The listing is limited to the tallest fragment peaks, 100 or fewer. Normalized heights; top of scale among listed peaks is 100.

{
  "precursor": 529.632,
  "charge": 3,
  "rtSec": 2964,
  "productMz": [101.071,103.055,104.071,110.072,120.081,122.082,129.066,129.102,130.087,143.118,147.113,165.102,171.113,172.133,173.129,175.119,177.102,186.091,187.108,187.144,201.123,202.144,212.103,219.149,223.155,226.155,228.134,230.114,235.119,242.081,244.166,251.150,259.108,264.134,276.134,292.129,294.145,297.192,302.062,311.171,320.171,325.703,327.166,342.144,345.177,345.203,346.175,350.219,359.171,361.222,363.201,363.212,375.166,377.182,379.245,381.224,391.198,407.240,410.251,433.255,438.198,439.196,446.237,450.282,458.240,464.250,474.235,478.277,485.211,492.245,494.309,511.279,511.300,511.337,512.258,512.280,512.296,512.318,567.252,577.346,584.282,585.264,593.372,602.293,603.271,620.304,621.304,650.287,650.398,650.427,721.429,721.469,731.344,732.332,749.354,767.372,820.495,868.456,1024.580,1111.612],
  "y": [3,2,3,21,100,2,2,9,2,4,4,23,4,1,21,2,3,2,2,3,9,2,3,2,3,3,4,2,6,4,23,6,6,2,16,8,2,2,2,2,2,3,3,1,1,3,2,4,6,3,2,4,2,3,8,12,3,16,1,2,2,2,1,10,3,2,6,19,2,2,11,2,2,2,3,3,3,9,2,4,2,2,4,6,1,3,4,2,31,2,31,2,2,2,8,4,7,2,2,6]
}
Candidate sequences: {"FQTVSGFVAGVLHPK": "99%"}
Molecular formula: C75H115N19O19; Theoretical neutral mass: 1585.8617 Da; Intensity explained: 69%; Bond coverage: 11 of 14; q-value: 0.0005
Fragment ions:
ion	m/z
immonium Q	101.071
immonium H	110.072
immonium F	120.081
internal AG	129.066
y1-H2O	129.102
y1-NH3	130.087
internal VA-CO	143.118
y1	147.113
internal VA	171.113
internal TV-CO	173.129
internal VS	187.108
internal TV	201.123
internal QT-H2O	212.103
internal LH-CO	223.155
y2-H2O	226.155
internal VAG	228.134
internal QT	230.114
internal HP	235.119
y2	244.166
internal LH	251.150
b2-NH3	259.108
b2	276.134
internal SGF	292.129
y5^2	297.192
y6^2	325.703
internal TVSG	345.177
internal VLH	350.219
b3-H2O	359.171
y7^2	361.222
y3-H2O	363.212
b3	377.182
y3	381.224
internal VSGF	391.198
internal GVLH	407.240
b4-H2O	458.240
y4	494.309
y5	593.372
b6-H2O	602.293
b6-NH3	603.271
b6	620.304
y6	650.398
y7	721.429
b7-H2O	749.354
b7	767.372

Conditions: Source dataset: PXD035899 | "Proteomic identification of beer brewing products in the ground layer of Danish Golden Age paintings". Sample details: material: painting ground layer (canvas). Digest: trypsin. The peptide ions were fragmented by HCD; the mass spectrometer was Q Exactive HF.